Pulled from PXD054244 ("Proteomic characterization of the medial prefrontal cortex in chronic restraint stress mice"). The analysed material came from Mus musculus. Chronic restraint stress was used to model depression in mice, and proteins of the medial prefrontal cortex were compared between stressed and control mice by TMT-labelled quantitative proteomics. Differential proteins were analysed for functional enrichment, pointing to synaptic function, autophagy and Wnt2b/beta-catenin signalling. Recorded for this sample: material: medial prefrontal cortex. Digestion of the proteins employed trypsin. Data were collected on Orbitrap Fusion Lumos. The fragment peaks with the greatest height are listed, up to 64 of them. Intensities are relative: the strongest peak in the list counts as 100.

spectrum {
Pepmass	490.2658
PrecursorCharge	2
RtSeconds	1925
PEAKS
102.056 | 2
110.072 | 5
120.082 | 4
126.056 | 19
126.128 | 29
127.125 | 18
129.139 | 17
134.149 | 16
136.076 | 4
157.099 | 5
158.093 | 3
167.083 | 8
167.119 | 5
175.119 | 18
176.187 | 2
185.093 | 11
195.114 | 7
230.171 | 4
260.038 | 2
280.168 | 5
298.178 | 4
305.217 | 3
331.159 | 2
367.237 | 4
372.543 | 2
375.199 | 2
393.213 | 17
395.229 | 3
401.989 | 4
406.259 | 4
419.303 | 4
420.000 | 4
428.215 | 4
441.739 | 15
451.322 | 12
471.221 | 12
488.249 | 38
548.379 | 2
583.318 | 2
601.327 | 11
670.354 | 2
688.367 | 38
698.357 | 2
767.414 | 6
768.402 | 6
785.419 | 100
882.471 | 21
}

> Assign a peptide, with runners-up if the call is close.
- PPPSLPSER (99%)

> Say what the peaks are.
175.119 y1; 488.249 y4; 601.327 y5; 688.367 y6; 785.419 y7; 393.213 y7^2+; 882.471 y8; 441.739 y8^2+; 195.114 b2; 158.093 y1-NH3; 471.221 y4-NH3; 583.318 y5-H2O; 670.354 y6-H2O; 767.414 y7-H2O; 768.402 y7-NH3; 167.119 a2; 157.099 internal-PS-CO; 167.083 internal-PS-H2O; 185.093 internal-PS; 280.168 internal-PSL-H2O; 298.178 internal-PSL; 395.229 internal-PPSL; 102.056 E immonium

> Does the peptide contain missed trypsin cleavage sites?
None.